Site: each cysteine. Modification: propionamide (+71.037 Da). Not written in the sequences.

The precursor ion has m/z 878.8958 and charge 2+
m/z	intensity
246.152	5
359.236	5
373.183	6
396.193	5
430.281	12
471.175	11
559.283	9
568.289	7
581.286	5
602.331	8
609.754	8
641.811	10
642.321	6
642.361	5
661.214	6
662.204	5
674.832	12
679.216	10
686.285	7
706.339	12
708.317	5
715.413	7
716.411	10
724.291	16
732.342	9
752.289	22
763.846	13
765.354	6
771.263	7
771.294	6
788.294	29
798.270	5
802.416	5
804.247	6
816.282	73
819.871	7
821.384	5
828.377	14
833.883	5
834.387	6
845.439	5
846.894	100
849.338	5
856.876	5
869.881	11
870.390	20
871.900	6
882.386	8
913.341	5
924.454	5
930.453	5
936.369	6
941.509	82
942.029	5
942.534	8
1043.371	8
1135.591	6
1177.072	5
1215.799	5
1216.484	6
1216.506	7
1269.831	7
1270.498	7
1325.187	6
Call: TEDEM[Oxidation]GHPEIGDAIAR (secure)
Elemental formula: C71H113N21O29S; Theoretical neutral mass: 1755.7734 Da; Cleavages seen: 13 of 15; From protein: Farnesyl pyrophosphate synthase (FDPS, P14324); Position in protein: 95-110; Taxon: Homo sapiens; Residues the ladder does not order: G11-D12, A15-R16
Annotation:
246.152	y2
359.236	y3
430.281	y4
602.331	y6
715.413	y7
941.509	y9
1135.591	y11
568.289	y11(2+)
641.811	y12(2+)
706.339	y13(2+)
763.846	y14(2+)
828.377	y15(2+)
679.216	b6
816.282	b7
913.341	b8
559.283	y11-H2O(2+)
819.871	y15-NH3(2+)
661.214	b6-H2O
752.289	b7-CH4SO
798.270	b7-H2O
849.338	b8-CH4SO
788.294	a7
846.894	p-CH4SO(2+)
869.881	p-H2O(2+)
870.390	p-NH3(2+)

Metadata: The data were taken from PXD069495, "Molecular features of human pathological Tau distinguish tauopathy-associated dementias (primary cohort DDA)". In terms of species, the sample is from Homo sapiens. Sample details: material: cerebral cortex; clinical group: Alzheimer disease; extract: sarkosyl-insoluble fraction. Digestion of the proteins employed trypsin. Spectra were acquired on timsTOF Pro.